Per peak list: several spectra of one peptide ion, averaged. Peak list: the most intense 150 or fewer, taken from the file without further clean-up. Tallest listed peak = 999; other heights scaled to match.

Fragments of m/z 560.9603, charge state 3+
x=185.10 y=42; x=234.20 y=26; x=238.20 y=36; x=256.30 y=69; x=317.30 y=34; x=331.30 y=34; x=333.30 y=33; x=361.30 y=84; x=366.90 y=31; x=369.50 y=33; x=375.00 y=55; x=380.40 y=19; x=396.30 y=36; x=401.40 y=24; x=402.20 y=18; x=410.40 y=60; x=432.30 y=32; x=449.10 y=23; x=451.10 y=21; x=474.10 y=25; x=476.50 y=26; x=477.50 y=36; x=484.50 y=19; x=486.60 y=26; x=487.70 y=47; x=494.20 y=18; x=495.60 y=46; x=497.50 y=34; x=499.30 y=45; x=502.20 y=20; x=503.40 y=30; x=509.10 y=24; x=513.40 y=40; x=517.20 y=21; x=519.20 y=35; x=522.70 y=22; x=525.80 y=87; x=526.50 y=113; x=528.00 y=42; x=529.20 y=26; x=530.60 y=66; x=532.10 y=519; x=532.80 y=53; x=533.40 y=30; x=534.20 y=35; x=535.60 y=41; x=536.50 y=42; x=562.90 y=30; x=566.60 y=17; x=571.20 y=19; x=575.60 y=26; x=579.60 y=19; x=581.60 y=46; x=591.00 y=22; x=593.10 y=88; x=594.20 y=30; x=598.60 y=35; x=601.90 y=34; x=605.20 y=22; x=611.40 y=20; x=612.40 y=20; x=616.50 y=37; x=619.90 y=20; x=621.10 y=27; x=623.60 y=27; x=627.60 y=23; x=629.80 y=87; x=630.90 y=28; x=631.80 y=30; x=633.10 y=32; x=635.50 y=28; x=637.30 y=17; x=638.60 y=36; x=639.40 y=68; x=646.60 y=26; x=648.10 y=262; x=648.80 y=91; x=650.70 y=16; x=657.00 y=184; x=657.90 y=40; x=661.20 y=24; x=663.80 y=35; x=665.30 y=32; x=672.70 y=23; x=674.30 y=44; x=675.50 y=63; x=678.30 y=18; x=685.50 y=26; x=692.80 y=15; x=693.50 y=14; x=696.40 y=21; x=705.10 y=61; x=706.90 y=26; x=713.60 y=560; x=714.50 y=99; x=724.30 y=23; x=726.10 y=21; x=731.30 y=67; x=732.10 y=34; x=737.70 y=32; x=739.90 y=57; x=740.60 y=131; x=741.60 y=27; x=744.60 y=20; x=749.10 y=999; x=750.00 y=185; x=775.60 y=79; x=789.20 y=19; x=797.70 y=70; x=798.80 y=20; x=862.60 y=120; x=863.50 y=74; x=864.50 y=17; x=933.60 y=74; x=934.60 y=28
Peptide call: SPALQNHASTQNVVSK (confidence 99%)
Modifications: none | Formula: C70H117N23O25 | Theoretical neutral mass: 1679.8591 Da | Explained intensity: 45% | Cleavages seen: 11 of 15 | Protein match: Casein kinase I homolog 1 (cki1, P40233) | Residues: 331-346 | Stretches of unproven order: T10-V13, S15-K16
Ions assigned:
234.20 → y2
256.30 → b3
333.30 → y3
532.10 → y15(3+)
593.10 → y11(2+)
611.40 → b6
648.10 → y12-H2O(2+)
657.00 → y12(2+)
713.60 → y13(2+)
749.10 → y14(2+)
775.60 → y7
862.60 → y8
863.50 → y8 iso1
933.60 → y9
934.60 → y9 iso1

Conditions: Organism: Schizosaccharomyces pombe. The fragmentation method was CID. MS2 resolution: low (0.5 m/z tolerance).